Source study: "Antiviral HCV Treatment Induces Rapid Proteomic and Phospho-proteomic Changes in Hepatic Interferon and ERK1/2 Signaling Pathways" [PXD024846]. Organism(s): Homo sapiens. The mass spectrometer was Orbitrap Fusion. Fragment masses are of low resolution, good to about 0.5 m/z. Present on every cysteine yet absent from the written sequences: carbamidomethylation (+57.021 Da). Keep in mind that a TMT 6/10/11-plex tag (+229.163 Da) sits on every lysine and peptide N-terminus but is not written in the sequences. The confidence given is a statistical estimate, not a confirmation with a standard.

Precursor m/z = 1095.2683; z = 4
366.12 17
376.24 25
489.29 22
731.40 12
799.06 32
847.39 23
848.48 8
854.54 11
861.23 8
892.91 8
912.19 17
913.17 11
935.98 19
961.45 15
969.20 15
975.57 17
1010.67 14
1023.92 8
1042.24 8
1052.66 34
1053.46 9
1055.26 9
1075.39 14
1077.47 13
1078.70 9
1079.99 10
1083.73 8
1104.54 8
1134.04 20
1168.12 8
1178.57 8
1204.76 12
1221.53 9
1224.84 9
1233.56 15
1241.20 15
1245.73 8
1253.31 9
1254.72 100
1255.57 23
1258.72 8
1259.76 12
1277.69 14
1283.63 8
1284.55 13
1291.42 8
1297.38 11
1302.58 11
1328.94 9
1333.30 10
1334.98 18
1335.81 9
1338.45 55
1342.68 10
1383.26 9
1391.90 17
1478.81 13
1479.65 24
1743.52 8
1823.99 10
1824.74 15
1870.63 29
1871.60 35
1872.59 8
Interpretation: unknown